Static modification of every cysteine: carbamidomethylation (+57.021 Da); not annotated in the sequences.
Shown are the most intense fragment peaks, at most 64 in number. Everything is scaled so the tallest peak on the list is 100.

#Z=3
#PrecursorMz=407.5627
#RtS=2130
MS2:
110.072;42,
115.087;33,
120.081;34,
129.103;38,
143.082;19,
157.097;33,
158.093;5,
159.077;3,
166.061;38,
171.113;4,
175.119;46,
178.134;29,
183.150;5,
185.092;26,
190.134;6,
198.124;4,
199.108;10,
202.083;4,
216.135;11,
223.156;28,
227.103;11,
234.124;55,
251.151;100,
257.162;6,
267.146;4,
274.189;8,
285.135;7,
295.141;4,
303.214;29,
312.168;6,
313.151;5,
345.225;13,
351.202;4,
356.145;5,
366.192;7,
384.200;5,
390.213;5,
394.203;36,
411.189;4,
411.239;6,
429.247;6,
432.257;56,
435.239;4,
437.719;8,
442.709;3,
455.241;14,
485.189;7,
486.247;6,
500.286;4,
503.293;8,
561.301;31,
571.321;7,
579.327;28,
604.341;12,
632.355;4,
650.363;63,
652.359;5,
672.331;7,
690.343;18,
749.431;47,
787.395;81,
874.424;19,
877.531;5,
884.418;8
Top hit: AANSKVAFSAVR - almost certain, 99%
Mods: none; Formula: C53H89N17O16; Calculated monoisotopic mass: 1219.6673 Da; Precursor mass error: -0.9 ppm; Share of listed intensity explained: 32%; Cleavages seen: 9 of 11; Source protein: Cerebellin-4 (CBLN4, Q9NTU7); Location: 66-77; Observed mass: 1219.666 Da
Ions assigned:
ion	m/z
a(2)	115.087
F immonium	120.081
b(2)	143.082
y(1)-NH3	158.093
y(1)	175.119
y(2)-NH3	257.162
y(2)	274.189
y(3)	345.225
internal-NSKV	429.247
y(4)	432.257
b(6)	571.321
y(5)	579.327
y(6)-H2O	632.355
y(6)	650.363
y(7)	749.431
y(8)	877.531

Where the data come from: Sample origin: Homo sapiens. Digestion: trypsin. Ion dissociation was performed by HCD.